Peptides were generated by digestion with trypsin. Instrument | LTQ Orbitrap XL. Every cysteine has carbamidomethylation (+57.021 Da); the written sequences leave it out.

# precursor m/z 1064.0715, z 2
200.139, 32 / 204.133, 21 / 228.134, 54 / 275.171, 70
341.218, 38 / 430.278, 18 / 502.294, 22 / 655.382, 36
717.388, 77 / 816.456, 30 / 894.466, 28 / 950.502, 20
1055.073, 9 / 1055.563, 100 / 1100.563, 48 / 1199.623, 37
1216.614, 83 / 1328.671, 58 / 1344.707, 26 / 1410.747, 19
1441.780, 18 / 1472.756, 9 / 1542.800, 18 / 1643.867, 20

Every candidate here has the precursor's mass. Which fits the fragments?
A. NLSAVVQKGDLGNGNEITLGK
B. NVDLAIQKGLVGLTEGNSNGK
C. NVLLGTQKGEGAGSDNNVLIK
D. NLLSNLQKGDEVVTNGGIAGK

The answer is D. Count the b and y ions that match: 3 for A, 1 for B, 1 for C and 13 for D.

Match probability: 0.99
What each peak is: 200.139: a2; 204.133: y2; 228.134: b2; 275.171: y3; 341.218: b3; 502.294: y6; 655.382: b6; 717.388: y8; 816.456: y9; 950.502: y19^2; 1055.073: parent-18^2; 1055.563: parent-17^2; 1216.614: y13; 1344.707: y14; 1410.747: b13; 1472.756: y15